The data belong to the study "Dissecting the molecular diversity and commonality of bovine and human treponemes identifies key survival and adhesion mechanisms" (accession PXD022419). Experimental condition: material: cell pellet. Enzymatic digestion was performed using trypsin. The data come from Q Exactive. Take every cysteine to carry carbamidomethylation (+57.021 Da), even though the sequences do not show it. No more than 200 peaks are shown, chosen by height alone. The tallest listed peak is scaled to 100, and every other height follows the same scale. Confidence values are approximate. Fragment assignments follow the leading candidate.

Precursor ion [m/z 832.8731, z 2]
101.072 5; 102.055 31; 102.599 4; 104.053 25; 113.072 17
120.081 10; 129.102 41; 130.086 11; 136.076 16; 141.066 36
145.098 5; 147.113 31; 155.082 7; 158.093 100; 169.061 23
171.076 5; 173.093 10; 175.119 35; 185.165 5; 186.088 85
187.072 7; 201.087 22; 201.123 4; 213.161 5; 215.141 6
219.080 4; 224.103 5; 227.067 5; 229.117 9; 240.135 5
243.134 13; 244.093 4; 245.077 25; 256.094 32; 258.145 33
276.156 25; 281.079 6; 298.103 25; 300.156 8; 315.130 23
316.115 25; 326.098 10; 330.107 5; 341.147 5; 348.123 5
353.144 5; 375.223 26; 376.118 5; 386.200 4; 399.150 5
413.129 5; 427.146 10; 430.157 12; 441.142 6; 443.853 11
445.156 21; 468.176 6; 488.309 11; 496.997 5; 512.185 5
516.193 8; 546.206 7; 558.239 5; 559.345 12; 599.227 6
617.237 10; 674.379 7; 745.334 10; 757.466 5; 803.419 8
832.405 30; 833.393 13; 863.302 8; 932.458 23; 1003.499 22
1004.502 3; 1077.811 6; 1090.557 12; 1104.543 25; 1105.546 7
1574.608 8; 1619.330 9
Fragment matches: 147.11: y1 +K, 276.16: y2 +E, 375.22: y3 +V, 488.31: y4 +L, 559.35: y5 +A, 674.38: y6 +D, 803.42: y7 +E, 932.46: y8 +E, 1003.50: y9 +A, 1104.54: y10 +T, 186.09: b2 +NA, 315.13: b3 +E, 430.16: b4 +D, 129.10: y1-H2O, 130.09: y1-NH3, 258.15: y2-H2O, 169.06: b2-NH3, 298.10: b3-NH3, 413.13: b4-NH3, 158.09: a2, 145.10: int(TA-CO), 155.08: int(TA-H2O), 173.09: int(TA), 185.17: int(LV-CO), 187.07: int(DA), 201.09: int(AE), 201.12: int(VE-CO), 213.16: int(LV), 227.07: int(ED-H2O), 229.12: int(VE), 245.08: int(ED), 300.16: int(DAL), 316.12: int(AED), 348.12: int(DMT), 376.12: int(EDM), 445.16: int(AEED), 102.06: Imm-E, 104.05: Imm-M, 1004.50: y9+i, 1105.55: y10+i
Interpretation: NAEDMTAEEDALVEK
P(correct): 0.99
Modified residues: none | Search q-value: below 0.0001 | Stretches of unproven order: N1-A2